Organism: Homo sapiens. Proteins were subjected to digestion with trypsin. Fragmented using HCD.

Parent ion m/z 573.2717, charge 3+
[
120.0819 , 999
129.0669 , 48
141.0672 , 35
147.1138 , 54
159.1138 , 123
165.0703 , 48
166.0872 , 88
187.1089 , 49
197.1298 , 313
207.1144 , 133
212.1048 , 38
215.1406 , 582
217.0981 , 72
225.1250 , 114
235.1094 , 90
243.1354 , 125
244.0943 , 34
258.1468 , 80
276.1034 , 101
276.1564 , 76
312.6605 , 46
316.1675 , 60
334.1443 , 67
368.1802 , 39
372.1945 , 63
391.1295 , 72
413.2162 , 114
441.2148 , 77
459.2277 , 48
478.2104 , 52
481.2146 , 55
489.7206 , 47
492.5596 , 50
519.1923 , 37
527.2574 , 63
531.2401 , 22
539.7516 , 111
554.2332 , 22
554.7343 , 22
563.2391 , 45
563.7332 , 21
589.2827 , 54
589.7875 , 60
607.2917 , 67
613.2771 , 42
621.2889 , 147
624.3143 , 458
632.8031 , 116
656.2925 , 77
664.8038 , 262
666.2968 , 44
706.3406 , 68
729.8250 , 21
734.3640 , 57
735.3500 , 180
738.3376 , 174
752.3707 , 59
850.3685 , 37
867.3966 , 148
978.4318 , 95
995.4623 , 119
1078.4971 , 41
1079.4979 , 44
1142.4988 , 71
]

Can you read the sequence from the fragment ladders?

Converting the precursor at m/z 573.2717 (3+) to neutral mass gives 1716.793 Da.

Reading the y ions from the C-terminus, with water plus a proton (19.018) as the start:
y1 147.1138: +128.0960 = K
y2 276.1564: +129.0426 = E
y3 413.2162: +137.0598 = H
y4 527.2574: +114.0412 = N
y5 624.3143: +97.0569 = P
y6 752.3707: +128.0564 = Q
y7 867.3966: +115.0259 = D
y8 995.4623: +128.0657 = Q
y9 1142.4988: +147.0365 = M(+15.99)
From the final y ion to the full peptide (MH+): 575.30 = a stretch that the mass alone does not identify

These steps get as far as <gap 575.30>M[+15.9949]QDQPNHEK, leaving the gaps open.

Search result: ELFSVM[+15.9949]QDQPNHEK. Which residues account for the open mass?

ELFSV weighs 575.296, for the gap of 575.30.
Total: 1716.778 Da calculated, 1716.793 Da from the precursor.

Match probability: 99%
Matched peaks: 120.0819 -> imm. F | 147.1138 -> y1 | 159.1138 -> internal SV-CO | 187.1089 -> internal SV | 207.1144 -> y3^2+ | 212.1048 -> internal PN | 215.1406 -> a2 | 217.0981 -> internal FS-H2O | 225.1250 -> b2-H2O | 235.1094 -> internal FS | 243.1354 -> b2 | 244.0943 -> internal QD | 258.1468 -> y2-H2O | 276.1034 -> internal M[+15.9949]Q | 276.1564 -> y2 | 312.6605 -> y5^2+ | 334.1443 -> internal SVM[+15.9949] | 368.1802 -> y6-NH3^2+ | 372.1945 -> b3-H2O | 391.1295 -> internal M[+15.9949]QD | 413.2162 -> y3 | 459.2277 -> b4-H2O | 478.2104 -> internal PNHE | 481.2146 -> internal FSVM[+15.9949] | 489.7206 -> y8-NH3^2+ | 492.5596 -> y12^3+ | 519.1923 -> internal M[+15.9949]QDQ | 527.2574 -> y4 | 563.2391 -> y9-NH3^2+ | 607.2917 -> y5-NH3 | 621.2889 -> y10^2+ | 624.3143 -> y5 | 632.8031 -> y11-CH4SO^2+ | 656.2925 -> y11-NH3^2+ | 664.8038 -> y11^2+ | 706.3406 -> y12-CH4SO^2+ | 729.8250 -> y12-NH3^2+ | 734.3640 -> y6-H2O | 735.3500 -> y6-NH3 | 738.3376 -> y12^2+ | 752.3707 -> y6 | 850.3685 -> y7-NH3 | 867.3966 -> y7 | 978.4318 -> y8-NH3 | 995.4623 -> y8 | 1078.4971 -> y9-CH4SO | 1079.4979 -> y9-CH4SO M+1 | 1142.4988 -> y9